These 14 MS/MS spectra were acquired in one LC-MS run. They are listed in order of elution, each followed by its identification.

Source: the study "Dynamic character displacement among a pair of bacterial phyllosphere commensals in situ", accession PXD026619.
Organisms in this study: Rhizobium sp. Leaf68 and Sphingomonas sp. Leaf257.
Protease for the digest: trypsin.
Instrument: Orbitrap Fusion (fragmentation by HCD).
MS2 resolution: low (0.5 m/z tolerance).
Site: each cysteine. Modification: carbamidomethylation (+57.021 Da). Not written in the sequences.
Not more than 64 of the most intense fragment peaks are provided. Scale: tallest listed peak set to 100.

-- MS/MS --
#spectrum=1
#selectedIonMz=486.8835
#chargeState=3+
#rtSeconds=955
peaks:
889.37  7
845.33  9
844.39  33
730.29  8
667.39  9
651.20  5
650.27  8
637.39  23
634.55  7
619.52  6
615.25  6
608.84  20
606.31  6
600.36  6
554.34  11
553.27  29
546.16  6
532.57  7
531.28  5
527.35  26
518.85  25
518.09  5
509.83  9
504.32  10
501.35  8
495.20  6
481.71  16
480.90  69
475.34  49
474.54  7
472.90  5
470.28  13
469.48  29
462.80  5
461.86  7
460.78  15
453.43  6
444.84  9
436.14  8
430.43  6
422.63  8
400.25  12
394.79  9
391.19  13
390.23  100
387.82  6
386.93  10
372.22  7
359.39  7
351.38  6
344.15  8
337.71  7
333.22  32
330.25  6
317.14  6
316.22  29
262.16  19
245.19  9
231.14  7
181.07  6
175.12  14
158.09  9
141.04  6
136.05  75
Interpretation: QGYDRGDNYGASR
Match confidence: firm
Mods: none
Backbone bonds with an ion: 7 of 12
Observed mass: 1457.629 Da
Peak labels: y1 = 175.12 | y2 = 262.16 | y3 = 333.22 | y4 = 390.23 | y5 = 553.27 | y6 = 667.39 | y11 2+ = 637.39 | y2-NH3 = 245.19 | y3-NH3 = 316.22 | y4-H2O = 372.22 | y6-NH3 = 650.27 | b8-NH3 = 889.37 | a2 or y1-NH3 = 158.09 | precursor-H2O 3+ = 480.90 | immonium Y = 136.05 | y4 M+1 = 391.19 | y5 M+1 = 554.34

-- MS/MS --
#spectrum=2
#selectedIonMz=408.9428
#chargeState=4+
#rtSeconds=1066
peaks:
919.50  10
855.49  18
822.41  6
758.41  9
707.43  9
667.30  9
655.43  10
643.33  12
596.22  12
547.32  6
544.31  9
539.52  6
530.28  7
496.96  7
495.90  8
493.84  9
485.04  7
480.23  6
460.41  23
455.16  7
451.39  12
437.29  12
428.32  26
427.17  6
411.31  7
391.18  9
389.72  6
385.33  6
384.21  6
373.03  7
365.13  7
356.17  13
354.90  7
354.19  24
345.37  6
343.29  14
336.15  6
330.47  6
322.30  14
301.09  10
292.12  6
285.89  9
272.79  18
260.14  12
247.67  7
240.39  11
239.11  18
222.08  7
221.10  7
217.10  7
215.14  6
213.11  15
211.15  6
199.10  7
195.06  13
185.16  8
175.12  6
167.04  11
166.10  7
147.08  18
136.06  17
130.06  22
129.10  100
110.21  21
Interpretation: MKTDTHPDYHM[+15.9949]IK
Match confidence: firm
Mods: oxidation on M11
Backbone bonds with an ion: 5 of 12
From protein: Large ribosomal subunit protein bL31 (rpmE, A0A147J5F4)
Observed mass: 1631.742 Da
Peak labels: y1 = 147.08 | y4 = 544.31 | y4 2+ = 272.79 | y5 = 707.43 | y5 2+ = 354.19 | y6 = 822.41 | y7 = 919.50 | y7 2+ = 460.41 | y1-H2O = 129.10 | y7-H2O 2+ = 451.39 | b6 3+ or b4 2+ = 239.11 | y2 or b2 = 260.14 | immonium H = 110.21 | immonium Y = 136.06

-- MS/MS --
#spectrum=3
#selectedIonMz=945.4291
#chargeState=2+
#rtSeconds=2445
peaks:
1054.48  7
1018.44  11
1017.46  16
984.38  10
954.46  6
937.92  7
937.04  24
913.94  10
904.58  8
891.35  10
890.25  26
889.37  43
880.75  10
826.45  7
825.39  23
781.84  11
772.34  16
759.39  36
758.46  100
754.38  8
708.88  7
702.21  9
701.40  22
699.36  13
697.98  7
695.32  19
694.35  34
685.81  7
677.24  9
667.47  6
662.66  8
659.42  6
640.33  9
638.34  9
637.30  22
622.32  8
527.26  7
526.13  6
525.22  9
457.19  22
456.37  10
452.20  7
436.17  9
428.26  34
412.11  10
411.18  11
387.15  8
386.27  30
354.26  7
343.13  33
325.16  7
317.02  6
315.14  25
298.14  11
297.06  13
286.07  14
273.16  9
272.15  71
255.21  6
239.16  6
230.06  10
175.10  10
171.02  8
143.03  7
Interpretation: IGDGLSNDTQMGPM[+15.9949]ANPR
Match confidence: firm
Mods: oxidation on M14
Backbone bonds with an ion: 13 of 17
Observed mass: 1888.844 Da
Peak labels: y1 = 175.10 | y2 = 272.15 | y3 = 386.27 | y4 = 457.19 | y6 = 701.40 | y7 = 758.46 | y8 = 889.37 | y9 = 1017.46 | b2 = 171.02 | b3 = 286.07 | b4 = 343.13 | b5 = 456.37 | b8 = 772.34 | y2-NH3 = 255.21 | y13-H2O 2+ = 708.88 | b4-H2O = 325.16 | b6-H2O = 525.22 | b7-NH3 = 640.33 | b8-H2O = 754.38 | b10-NH3 = 984.38 | a2 = 143.03 | a4 = 315.14 | a5 = 428.26 | y3 M+1 = 387.15 | y6 M+1 = 702.21 | y7 M+1 = 759.39 | y8 M+1 = 890.25 | y9 M+1 = 1018.44

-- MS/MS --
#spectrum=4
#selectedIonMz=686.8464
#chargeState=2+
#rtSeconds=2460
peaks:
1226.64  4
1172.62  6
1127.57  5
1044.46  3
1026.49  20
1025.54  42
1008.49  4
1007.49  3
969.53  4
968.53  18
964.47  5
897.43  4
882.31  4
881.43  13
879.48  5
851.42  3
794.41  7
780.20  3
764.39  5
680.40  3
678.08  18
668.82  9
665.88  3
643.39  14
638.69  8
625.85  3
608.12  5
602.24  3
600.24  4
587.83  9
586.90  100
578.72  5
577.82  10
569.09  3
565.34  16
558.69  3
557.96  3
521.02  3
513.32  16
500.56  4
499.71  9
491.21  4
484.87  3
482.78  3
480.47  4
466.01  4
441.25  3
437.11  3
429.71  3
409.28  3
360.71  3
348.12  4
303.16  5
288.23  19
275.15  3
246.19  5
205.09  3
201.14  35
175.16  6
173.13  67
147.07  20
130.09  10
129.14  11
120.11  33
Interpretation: SLFGSSNDRYVK
Match confidence: firm
Mods: none
Backbone bonds with an ion: 11 of 11
From protein: Protein translocase subunit SecA (secA, A0A147J9K7)
Observed mass: 1371.678 Da
Peak labels: y1 = 147.07 | y2 = 246.19 | y3 = 409.28 | y4 = 565.34 | y5 = 680.40 | y6 = 794.41 | y7 = 881.43 | y7 2+ = 441.25 | y8 = 968.53 | y8 2+ = 484.87 | y9 = 1025.54 | y9 2+ = 513.32 | y10 = 1172.62 | y10 2+ = 586.90 | y11 2+ = 643.39 | b2 = 201.14 | b3 = 348.12 | b9 = 964.47 | b10 = 1127.57 | b11 = 1226.64 | y1-H2O = 129.14 | y9-H2O = 1007.49 | y9-NH3 = 1008.49 | y10-H2O 2+ = 577.82 | a2 = 173.13 | precursor-H2O 2+ = 678.08 | immonium F = 120.11 | y7 M+1 = 882.31 | y8 M+1 = 969.53 | y9 M+1 = 1026.49

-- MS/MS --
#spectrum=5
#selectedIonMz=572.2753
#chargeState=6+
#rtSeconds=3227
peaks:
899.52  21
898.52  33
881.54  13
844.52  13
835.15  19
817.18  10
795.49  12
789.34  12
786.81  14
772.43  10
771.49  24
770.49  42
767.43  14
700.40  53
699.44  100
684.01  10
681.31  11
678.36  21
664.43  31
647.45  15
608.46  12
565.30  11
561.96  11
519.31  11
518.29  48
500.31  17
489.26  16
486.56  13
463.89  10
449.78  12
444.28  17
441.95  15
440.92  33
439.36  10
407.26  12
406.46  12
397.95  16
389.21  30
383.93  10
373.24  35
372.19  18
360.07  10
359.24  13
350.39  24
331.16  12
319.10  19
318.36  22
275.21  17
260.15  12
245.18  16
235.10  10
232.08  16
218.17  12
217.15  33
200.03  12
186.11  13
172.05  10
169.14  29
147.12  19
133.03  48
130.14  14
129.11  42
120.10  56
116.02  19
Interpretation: QNKPGGVMCVSCAWGKPAKPHIAEFCENGAK
Match confidence: good
Mods: only the fixed ones
Backbone bonds with an ion: 8 of 30
Observed mass: 3427.608 Da
Peak labels: y1 = 147.12 | y3 = 275.21 | y4 = 389.21 | y5 = 518.29 | y6 = 678.36 | y15 2+ = 835.15 | b7 = 681.31 | b15 2+ = 817.18 | y1-H2O = 129.11 | y4-NH3 = 372.19 | y5-H2O = 500.31 | b6-NH3 = 565.30 | b7-NH3 = 664.43 | immonium F = 120.10 | y5 M+1 = 519.31

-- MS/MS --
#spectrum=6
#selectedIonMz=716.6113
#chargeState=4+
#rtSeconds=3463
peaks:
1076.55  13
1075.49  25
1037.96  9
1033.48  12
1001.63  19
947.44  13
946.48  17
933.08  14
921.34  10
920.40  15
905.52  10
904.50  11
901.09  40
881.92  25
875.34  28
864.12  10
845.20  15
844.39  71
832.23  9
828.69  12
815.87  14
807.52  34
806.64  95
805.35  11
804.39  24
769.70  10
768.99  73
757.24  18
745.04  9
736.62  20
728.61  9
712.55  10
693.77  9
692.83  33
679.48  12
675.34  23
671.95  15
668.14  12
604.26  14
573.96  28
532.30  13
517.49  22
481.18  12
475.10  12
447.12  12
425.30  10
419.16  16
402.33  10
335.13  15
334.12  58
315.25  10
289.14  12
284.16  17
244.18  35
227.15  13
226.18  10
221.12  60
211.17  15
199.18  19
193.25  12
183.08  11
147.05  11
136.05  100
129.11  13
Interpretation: YGLLLACAHGTGHKPLVEAAEAECAPK
Match confidence: firm
Mods: only the fixed ones
Backbone bonds with an ion: 19 of 26
From protein: Alkyl hydroperoxide reductase AhpD (ahpD, A0ABU5LKQ0)
Observed mass: 2862.416 Da
Peak labels: y1 = 147.05 | y2 = 244.18 | y3 = 315.25 | y5 = 604.26 | y6 = 675.34 | y7 = 804.39 | y8 = 875.34 | y9 = 946.48 | y10 = 1075.49 | y13 2+ = 692.83 | y14 2+ = 757.24 | y17 2+ = 904.50 | y18 2+ = 933.08 | y19 2+ = 1001.63 | y22 3+ = 768.99 | y23 3+ = 806.64 | y26 3+ = 901.09 | b2 = 221.12 | b3 = 334.12 | y1-H2O = 129.11 | y2-H2O = 226.18 | y2-NH3 = 227.15 | y24 3+ or b8-H2O = 844.39 | immonium Y = 136.05 | y7 M+1 = 805.35 | y9 M+1 = 947.44 | y10 M+1 = 1076.55

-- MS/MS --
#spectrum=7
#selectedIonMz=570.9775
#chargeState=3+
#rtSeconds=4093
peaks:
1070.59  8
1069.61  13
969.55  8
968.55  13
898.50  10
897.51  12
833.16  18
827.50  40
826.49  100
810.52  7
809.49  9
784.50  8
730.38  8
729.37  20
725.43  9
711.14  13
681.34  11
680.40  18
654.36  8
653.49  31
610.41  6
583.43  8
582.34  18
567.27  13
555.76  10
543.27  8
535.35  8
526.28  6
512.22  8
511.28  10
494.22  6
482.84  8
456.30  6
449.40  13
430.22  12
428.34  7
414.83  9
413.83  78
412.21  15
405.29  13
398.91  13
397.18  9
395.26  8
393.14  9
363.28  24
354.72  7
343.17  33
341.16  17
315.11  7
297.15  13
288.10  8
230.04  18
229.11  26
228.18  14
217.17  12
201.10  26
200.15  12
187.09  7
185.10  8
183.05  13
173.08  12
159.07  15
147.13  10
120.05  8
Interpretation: INDLSVTAAPFANHLK
Match confidence: firm
Mods: none
Backbone bonds with an ion: 13 of 15
From protein: YceI family protein (N4G62_11365, A0ABU5LRR0)
Observed mass: 1709.911 Da
Peak labels: y1 = 147.13 | y3 = 397.18 | y4 = 511.28 | y5 = 582.34 | y6 = 729.37 | y7 = 826.49 | y7 2+ = 413.83 | y8 = 897.51 | y8 2+ = 449.40 | y9 = 968.55 | y10 = 1069.61 | y10 2+ = 535.35 | b2 = 228.18 | b3 = 343.17 | b4 = 456.30 | b5 = 543.27 | y4-NH3 = 494.22 | y7-NH3 = 809.49 | b7-H2O = 725.43 | b8-H2O 2+ = 398.91 | b10-H2O 2+ = 482.84 | a2 = 200.15 | a3 = 315.11 | a4 = 428.34 | immonium F = 120.05 | y5 M+1 = 583.43 | y6 M+1 = 730.38 | y7 M+1 = 827.50 | y9 M+1 = 969.55 | y10 M+1 = 1070.59

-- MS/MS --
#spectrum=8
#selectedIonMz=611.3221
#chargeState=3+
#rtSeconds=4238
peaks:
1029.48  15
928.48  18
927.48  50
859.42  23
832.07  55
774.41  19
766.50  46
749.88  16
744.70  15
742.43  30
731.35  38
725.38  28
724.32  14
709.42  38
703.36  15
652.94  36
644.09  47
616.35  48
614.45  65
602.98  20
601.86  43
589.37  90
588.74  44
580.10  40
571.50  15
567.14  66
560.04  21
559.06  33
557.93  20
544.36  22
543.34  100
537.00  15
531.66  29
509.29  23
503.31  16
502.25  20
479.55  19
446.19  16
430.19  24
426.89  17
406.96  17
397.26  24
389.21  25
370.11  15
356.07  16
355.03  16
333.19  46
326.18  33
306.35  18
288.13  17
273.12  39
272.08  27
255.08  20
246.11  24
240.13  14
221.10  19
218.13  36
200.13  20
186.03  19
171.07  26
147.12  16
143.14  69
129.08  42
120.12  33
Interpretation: GSQITFSALGQQAPIDAK
Match confidence: firm
Mods: none
Backbone bonds with an ion: 9 of 17
Observed mass: 1830.944 Da
Peak labels: y1 = 147.12 | y2 = 218.13 | y3 = 333.19 | y4 = 446.19 | y5 = 543.34 | y6 = 614.45 | y7 = 742.43 | y9 = 927.48 | b3 = 273.12 | y1-H2O = 129.08 | y2-H2O = 200.13 | y7-NH3 = 725.38 | b3-H2O = 255.08 | b6-H2O = 616.35 | b7-H2O = 703.36 | b8-H2O = 774.41 | b11-H2O 2+ = 537.00 | y14 2+ or y7-H2O = 724.32 | immonium F = 120.12 | y5 M+1 = 544.36 | y9 M+1 = 928.48

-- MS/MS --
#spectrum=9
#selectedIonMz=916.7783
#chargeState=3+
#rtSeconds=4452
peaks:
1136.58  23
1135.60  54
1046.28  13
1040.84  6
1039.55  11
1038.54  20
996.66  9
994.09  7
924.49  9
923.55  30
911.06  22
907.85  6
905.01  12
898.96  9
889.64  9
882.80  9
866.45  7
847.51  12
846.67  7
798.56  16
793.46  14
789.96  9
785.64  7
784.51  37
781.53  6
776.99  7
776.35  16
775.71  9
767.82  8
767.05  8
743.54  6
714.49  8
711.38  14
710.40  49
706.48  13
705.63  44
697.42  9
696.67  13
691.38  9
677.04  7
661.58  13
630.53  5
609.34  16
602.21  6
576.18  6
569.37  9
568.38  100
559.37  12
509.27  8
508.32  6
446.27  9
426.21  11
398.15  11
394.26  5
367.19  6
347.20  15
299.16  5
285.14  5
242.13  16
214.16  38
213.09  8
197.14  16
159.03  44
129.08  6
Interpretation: QIGLNNSHFGTSNGWPDGGVTYVTAR
Match confidence: good
Mods: none
Backbone bonds with an ion: 11 of 25
Observed mass: 2747.313 Da
Peak labels: y3 = 347.20 | y4 = 446.27 | y5 = 609.34 | y6 = 710.40 | y8 = 866.45 | y9 = 923.55 | y10 = 1038.54 | y11 = 1135.60 | y11 2+ = 568.38 | y12 2+ = 661.58 | b2 = 242.13 | b3 = 299.16 | b14 2+ = 714.49 | y15-H2O 2+ = 781.53 | b4-H2O = 394.26 | b5-H2O = 508.32 | b5-NH3 = 509.27 | b13-H2O 2+ = 677.04 | b14-H2O 2+ = 705.63 | b15-H2O 2+ = 798.56 | a2 = 214.16 | precursor-H2O 3+ = 911.06 | immonium W = 159.03 | y6 M+1 = 711.38 | y9 M+1 = 924.49 | y10 M+1 = 1039.55 | y11 M+1 = 1136.58

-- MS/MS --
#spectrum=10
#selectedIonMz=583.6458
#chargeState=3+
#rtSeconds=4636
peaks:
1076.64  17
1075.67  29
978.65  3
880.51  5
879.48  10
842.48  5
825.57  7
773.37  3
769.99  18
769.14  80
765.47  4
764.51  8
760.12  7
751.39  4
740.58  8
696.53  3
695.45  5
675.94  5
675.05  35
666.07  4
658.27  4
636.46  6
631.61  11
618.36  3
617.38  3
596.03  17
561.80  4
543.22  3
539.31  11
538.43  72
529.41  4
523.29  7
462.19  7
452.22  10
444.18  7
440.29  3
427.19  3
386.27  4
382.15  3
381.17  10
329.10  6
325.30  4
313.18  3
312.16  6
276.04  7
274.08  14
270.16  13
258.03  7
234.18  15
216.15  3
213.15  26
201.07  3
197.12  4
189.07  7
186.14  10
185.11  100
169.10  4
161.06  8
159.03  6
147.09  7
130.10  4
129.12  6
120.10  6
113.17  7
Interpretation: VIGMSADPVDKLAAFSK
Match confidence: firm
Mods: none
Backbone bonds with an ion: 16 of 16
Observed mass: 1747.916 Da
Peak labels: y1 = 147.09 | y2 = 234.18 | y3 = 381.17 | y4 = 452.22 | y5 = 523.29 | y6 = 636.46 | y7 = 764.51 | y8 = 879.48 | y8 2+ = 440.29 | y9 = 978.65 | y10 = 1075.67 | y10 2+ = 538.43 | y11 2+ = 596.03 | y12 2+ = 631.61 | y13 2+ = 675.05 | y14 2+ = 740.58 | y15 2+ = 769.14 | y16 2+ = 825.57 | b2 = 213.15 | b3 = 270.16 | b8 2+ = 386.27 | y1-H2O = 129.12 | y2-H2O = 216.15 | y6-H2O = 618.36 | a2 = 185.11 | immonium F = 120.10 | y3 M+1 = 382.15 | y7 M+1 = 765.47 | y8 M+1 = 880.51 | y10 M+1 = 1076.64

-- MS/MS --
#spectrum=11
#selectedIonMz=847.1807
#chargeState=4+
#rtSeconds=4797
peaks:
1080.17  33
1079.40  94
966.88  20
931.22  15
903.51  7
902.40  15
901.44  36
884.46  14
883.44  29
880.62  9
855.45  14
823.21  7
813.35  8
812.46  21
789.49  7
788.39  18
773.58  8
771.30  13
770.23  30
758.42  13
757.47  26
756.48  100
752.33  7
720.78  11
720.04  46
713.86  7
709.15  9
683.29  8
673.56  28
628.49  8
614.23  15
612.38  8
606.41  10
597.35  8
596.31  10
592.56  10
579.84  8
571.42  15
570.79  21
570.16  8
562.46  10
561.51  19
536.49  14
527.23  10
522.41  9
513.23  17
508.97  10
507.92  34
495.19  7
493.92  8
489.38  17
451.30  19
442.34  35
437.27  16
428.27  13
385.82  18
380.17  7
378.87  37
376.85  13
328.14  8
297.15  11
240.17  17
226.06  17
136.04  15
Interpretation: M[+15.9949]HETVSSLLGSAPQATDVEAPTEYVPAVSVRK
Match confidence: firm
Mods: oxidation on M1
Backbone bonds with an ion: 16 of 31
From protein: MucR family transcriptional regulator (N4G62_16660, A0ABU5LV99)
Observed mass: 3384.694 Da
Peak labels: y4 = 489.38 | y7 = 756.48 | y7 2+ = 378.87 | y8 = 855.45 | y8 2+ = 428.27 | y12 2+ = 673.56 | y13 2+ = 709.15 | y14 2+ = 773.58 | y16 2+ = 880.62 | y17 2+ = 931.22 | y18 2+ = 966.88 | y20 2+ = 1079.40 | y20 3+ = 720.04 | b5 = 614.23 | b7 = 788.39 | b8 = 901.44 | b8 2+ = 451.30 | b9 2+ = 507.92 | b10 2+ = 536.49 | b11 2+ = 579.84 | y5-NH3 = 571.42 | b5-H2O = 596.31 | b6-H2O = 683.29 | b8-H2O = 883.44 | immonium Y = 136.04 | y7 M+1 = 757.47 | b7 M+1 = 789.49 | b8-H2O M+1 = 884.46 | b8 M+1 = 902.40

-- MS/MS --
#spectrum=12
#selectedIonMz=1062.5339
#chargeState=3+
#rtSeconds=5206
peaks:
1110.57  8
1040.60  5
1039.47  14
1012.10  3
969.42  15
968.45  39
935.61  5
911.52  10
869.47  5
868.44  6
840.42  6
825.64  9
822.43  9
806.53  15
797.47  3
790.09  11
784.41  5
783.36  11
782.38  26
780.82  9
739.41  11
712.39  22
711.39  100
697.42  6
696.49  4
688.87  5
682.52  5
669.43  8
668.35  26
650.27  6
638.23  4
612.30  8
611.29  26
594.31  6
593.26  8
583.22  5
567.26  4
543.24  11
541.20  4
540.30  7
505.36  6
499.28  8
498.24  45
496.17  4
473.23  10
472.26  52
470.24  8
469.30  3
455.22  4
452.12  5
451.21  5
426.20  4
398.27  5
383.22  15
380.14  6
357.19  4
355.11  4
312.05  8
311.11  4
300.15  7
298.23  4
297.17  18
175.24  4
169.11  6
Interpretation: [-17.0265]-QSLADLGATLNQQAAAAPAQTAAAGEAPAAPAER
Match confidence: firm
Mods: cyclisation to pyroglutamate on the N-terminus
Backbone bonds with an ion: 18 of 33
From protein: Small ribosomal subunit protein uS9 (rpsI, A0A147JAZ4)
Observed mass: 3184.580 Da
Peak labels: y1 = 175.24 | y4 = 472.26 | y5 = 543.24 | y7 = 711.39 | y8 = 782.38 | y9 = 911.52 | y10 = 968.45 | y11 = 1039.47 | y12 = 1110.57 | y17 2+ = 790.09 | y18 2+ = 825.64 | b3 = 312.05 | b4 = 383.22 | b5 = 498.24 | b6 = 611.29 | b7 = 668.35 | b8 = 739.41 | b9 = 840.42 | y3-H2O = 357.19 | y4-NH3 = 455.22 | b6-H2O = 593.26 | b7-H2O = 650.27 | b9-H2O = 822.43 | a5 = 470.24 | y4 M+1 = 473.23 | b5 M+1 = 499.28 | b6 M+1 = 612.30 | b7 M+1 = 669.43 | y7 M+1 = 712.39 | y8 M+1 = 783.36 | y10 M+1 = 969.42 | y11 M+1 = 1040.60

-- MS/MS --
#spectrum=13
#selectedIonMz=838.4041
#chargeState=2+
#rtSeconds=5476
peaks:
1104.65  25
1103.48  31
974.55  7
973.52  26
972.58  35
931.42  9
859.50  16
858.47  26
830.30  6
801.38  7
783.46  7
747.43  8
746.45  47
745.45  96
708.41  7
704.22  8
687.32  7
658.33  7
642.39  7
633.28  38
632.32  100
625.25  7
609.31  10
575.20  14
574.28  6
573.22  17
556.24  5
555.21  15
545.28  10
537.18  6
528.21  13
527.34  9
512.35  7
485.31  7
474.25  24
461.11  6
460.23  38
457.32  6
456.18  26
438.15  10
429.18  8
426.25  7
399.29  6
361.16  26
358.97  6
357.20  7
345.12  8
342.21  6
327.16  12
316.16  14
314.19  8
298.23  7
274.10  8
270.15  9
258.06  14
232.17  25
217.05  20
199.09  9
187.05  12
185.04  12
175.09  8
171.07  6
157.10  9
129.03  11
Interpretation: AGESEVMNIIGDVEGR
Match confidence: firm
Mods: none
Backbone bonds with an ion: 14 of 15
From protein: Ribose-phosphate pyrophosphokinase (prs, A0A147IWS1)
Observed mass: 1674.794 Da
Peak labels: y1 = 175.09 | y2 = 232.17 | y3 = 361.16 | y4 = 460.23 | y5 = 575.20 | y6 = 632.32 | y7 = 745.45 | y8 = 858.47 | y9 = 972.58 | y10 = 1103.48 | b2 = 129.03 | b3 = 258.06 | b4 = 345.12 | b5 = 474.25 | b6 = 573.22 | b7 = 704.22 | b9 = 931.42 | y1-H2O = 157.10 | b4-H2O = 327.16 | b5-H2O = 456.18 | b6-H2O = 555.21 | b8-NH3 = 801.38 | a6 = 545.28 | b5-H2O M+1 = 457.32 | y4 M+1 = 461.11 | b6 M+1 = 574.28 | y6 M+1 = 633.28 | y7 M+1 = 746.45 | y8 M+1 = 859.50 | y9 M+1 = 973.52 | y10 M+1 = 1104.65

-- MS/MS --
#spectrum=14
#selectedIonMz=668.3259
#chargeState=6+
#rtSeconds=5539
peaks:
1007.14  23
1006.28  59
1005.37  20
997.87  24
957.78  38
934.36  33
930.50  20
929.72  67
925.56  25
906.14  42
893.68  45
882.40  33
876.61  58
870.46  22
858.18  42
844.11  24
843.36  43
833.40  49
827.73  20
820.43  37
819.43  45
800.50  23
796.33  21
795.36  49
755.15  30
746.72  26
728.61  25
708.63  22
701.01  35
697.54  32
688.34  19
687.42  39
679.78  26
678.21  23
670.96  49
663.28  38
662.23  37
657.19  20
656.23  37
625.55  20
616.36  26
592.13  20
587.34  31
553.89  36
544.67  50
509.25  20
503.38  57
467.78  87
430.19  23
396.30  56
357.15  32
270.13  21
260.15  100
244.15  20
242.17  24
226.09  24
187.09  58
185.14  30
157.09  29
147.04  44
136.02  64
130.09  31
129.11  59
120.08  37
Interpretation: AM[+15.9949]GHGDAYDATLAAFDKENPGAATIDRYEHLAIQDIK
Match confidence: firm
Mods: oxidation on M2
Backbone bonds with an ion: 18 of 36
From protein: Transaldolase (tal, A0A7Y7QSP0)
Observed mass: 4003.912 Da
Peak labels: y1 = 147.04 | y2 = 260.15 | y4 = 503.38 | y5 = 616.36 | y6 = 687.42 | y7 = 800.50 | y15 2+ = 893.68 | y18 2+ = 1006.28 | y22 3+ = 833.40 | y23 3+ = 882.40 | y24 3+ = 906.14 | y25 3+ = 929.72 | b7 = 656.23 | b8 = 819.43 | b9 = 934.36 | b9 2+ = 467.78 | b10 = 1005.37 | b11 2+ = 553.89 | b15 2+ = 755.15 | b17 2+ = 876.61 | b19 2+ = 997.87 | y1-H2O = 129.11 | y2-H2O = 242.17 | immonium F = 120.08 | immonium Y = 136.02 | b7 M+1 = 657.19 | y6 M+1 = 688.34